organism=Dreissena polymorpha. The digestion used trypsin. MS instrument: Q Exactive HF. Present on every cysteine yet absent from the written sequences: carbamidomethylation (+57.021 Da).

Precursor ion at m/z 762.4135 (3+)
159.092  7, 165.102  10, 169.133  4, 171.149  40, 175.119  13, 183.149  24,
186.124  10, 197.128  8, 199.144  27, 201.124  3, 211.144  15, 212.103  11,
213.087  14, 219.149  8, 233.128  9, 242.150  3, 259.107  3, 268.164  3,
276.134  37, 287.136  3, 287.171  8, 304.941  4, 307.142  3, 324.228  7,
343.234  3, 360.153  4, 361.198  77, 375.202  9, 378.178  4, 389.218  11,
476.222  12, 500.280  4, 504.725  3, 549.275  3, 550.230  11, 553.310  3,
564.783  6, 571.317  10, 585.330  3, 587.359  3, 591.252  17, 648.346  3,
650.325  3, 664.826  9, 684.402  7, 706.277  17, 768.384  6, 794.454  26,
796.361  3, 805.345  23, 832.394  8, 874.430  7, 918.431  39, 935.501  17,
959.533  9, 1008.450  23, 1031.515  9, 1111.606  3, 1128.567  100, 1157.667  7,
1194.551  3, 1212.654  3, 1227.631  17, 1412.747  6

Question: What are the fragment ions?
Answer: 175.119 y1 +R, 361.198 y2 +W, 476.222 y3 +D, 591.252 y4 +D, 706.277 y5 +D, 805.345 y6 +V, 918.431 y7 +L, 1031.515 y8 +I, 1128.567 y9 +P, 564.783 y9 2+, 1227.631 y10 +V, 1412.747 y12 +GK, 199.144 b2 +VV, 587.359 b5 +FQL, 1157.667 b11, 684.402 b13 2+ +PI, 171.149 a2, 169.133 VP-CO internal, 183.149 PI-CO internal, 186.124 GK internal, 197.128 VP internal, 211.144 PI internal, 242.150 QL internal, 276.134 FQ internal, 287.136 ANT internal, 287.171 TGK internal, 324.228 PIL internal, 375.202 VFQ internal, 389.218 FQL internal, 159.092 immonium W

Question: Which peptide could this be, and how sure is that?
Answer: VVFQLANTGKVPILVDDDWR (confidence 99%)

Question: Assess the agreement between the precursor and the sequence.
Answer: A theoretical m/z of 762.4145 puts the error at -1.3 ppm.

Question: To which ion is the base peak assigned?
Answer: The ion y9 gives the peak at m/z 1128.567; it corresponds to the last 9 residues (PILVDDDWR), charge 1+.

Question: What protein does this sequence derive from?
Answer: beta-N-acetylhexosaminidase (DPMN_001001, A0A9D4MGY9), residues 60 to 79.

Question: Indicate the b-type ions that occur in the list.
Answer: b2, b5, b11 and b13.